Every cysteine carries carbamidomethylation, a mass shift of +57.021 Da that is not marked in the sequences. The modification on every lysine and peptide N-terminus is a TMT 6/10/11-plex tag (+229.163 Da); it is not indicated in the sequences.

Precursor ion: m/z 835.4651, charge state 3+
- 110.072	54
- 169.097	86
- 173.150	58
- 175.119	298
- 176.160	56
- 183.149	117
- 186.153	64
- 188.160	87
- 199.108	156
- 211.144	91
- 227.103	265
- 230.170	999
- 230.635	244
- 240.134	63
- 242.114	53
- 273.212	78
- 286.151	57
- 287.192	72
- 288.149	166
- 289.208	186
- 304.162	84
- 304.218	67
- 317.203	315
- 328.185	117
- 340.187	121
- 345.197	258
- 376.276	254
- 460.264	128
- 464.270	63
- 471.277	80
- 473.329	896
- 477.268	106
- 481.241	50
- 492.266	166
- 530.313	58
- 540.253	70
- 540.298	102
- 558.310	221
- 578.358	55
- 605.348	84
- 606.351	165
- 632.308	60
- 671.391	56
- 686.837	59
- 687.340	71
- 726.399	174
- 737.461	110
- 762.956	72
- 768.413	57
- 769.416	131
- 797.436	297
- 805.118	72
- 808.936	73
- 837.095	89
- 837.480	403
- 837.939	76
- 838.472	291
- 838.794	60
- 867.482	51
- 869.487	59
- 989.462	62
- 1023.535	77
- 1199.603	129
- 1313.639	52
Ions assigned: no ion series assigned
Candidates, best first: unassigned

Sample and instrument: Species: Mus musculus. Sample details: strain: C57BL/6 background; material: tibialis anterior muscle; health: mixed: healthy and Duchenne muscular dystrophy models; multiplexed genotypes: wild type, mdx, mdx52 (3 mice each); fraction: IEF fraction 23. Enzyme used for proteolysis: trypsin. Fragmentation: HCD; instrument: Q Exactive.